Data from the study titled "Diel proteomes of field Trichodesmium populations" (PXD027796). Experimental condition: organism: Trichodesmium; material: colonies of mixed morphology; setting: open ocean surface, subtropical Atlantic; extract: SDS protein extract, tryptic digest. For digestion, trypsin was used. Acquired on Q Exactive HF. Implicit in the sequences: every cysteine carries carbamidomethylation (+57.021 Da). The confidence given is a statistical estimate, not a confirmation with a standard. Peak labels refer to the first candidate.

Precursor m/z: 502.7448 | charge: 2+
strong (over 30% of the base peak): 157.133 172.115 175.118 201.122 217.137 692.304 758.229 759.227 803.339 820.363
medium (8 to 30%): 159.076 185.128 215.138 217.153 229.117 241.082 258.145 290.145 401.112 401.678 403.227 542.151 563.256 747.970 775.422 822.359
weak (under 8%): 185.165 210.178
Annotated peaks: a2 157.133, y1 175.118, b2 185.128, int ID-CO 201.122, int ID 229.117, y2 290.145, y6-H2O++ 401.678, y3 403.227, y4 563.256, y5 692.304, y6-NH3 803.339, y6 820.363
Suggested sequence: ALQECIDR [high]
PTMs: only the fixed ones | Formula: C40H69N13O15S | Calculated monoisotopic mass: 1003.4757 Da | Precursor mass error: -0.6 ppm | Bonds covered: 6 of 7 | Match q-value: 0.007 | Neutral mass: 1003.475 Da